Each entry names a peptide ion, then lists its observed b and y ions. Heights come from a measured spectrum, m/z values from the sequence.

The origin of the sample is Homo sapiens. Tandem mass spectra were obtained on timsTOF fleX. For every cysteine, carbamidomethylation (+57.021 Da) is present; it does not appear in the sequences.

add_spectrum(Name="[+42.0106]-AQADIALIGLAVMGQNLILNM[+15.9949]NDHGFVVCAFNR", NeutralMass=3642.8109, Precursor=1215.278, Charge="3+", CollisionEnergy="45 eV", peak_list={1206.584: (0.11, "y10"), 1168.057: (1.00, "y20^2"), 1139.546: (0.57, "y19^2"), 1079.609: (0.30, "b11"), 1075.517: (0.64, "y18^2"), 1069.525: (0.33, "y9"), 1008.572: (0.44, "b10"), 961.954: (0.81, "y16^2"), 905.412: (0.63, "y15^2"), 895.488: (0.11, "b9"), 865.435: (0.10, "y7"), 838.467: (0.76, "b8")})

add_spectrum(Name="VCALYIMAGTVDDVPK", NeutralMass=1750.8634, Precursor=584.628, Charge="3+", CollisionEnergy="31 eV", peak_list={1032.503: (1.00, "y10"), 901.463: (0.41, "y9"), 851.415: (0.20, "b7"), 830.425: (0.61, "y8"), 607.291: (0.67, "b5")})

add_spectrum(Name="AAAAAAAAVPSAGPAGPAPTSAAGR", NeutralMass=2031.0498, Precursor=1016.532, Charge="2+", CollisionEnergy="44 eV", peak_list={1109.570: (0.96, "y13"), 1052.548: (0.43, "y12"), 980.516: (0.91, "b13"), 923.495: (1.00, "b12"), 884.458: (0.43, "y10"), 668.373: (0.54, "b9")})